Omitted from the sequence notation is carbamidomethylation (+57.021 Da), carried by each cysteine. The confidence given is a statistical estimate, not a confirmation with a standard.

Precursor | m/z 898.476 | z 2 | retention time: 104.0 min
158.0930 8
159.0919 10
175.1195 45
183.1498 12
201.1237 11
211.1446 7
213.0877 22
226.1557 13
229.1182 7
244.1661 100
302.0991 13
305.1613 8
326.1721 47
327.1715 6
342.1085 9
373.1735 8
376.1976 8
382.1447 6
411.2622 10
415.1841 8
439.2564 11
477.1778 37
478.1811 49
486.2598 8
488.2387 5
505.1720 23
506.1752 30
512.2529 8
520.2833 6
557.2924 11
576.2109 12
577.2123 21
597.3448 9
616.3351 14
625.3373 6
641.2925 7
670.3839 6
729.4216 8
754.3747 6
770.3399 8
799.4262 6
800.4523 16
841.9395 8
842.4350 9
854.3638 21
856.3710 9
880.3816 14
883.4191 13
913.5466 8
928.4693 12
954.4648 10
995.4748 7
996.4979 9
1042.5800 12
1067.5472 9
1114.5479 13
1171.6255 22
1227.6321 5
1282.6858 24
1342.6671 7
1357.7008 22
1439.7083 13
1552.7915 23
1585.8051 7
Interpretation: LPDLWEELAIKEDPK
Probability correct: 99%
Modified residues: none | Elemental formula: C83H130N18O26 | Calculated monoisotopic mass: 1794.9404 Da | Matched intensity: 48% | From protein: Chemosensory protein 8 (692620, Q3LB97) | Organism: Bombyx mori | Precursor neutral mass: 1794.937 Da
Fragment ions:
m/z 159.0919: immonium W
m/z 183.1498: a2
m/z 211.1446: b2
m/z 226.1557: y2-H2O
m/z 244.1661: y2
m/z 326.1721: b3
m/z 373.1735: int KED
m/z 411.2622: a4
m/z 439.2564: b4
m/z 486.2598: int IKED
m/z 488.2387: y4
m/z 512.2529: int PDLW
m/z 597.3448: a5
m/z 616.3351: y5
m/z 625.3373: b5
m/z 641.2925: int PDLWE
m/z 729.4216: y6
m/z 754.3747: b6
m/z 770.3399: int PDLWEE
m/z 800.4523: y7
m/z 841.9395: y14++
m/z 842.4350: y14++ 13C
m/z 883.4191: b7
m/z 913.5466: y8
m/z 996.4979: b8
m/z 1042.5800: y9
m/z 1067.5472: b9
m/z 1171.6255: y10
m/z 1357.7008: y11
m/z 1552.7915: b13
m/z 1585.8051: y13

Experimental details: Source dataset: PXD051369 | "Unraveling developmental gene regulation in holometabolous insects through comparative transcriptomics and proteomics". Origin (species): Bombyx mori. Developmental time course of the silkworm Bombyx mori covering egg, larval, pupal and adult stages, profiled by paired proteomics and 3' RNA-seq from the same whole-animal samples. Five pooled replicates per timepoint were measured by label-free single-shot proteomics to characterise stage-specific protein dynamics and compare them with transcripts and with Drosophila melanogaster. Sample details: material: whole animal; time: pupa, day 3 post-pupation; stage: pupa. Proteins were subjected to digestion with trypsin. Precursors were fragmented using HCD; instrument: Orbitrap Exploris 480.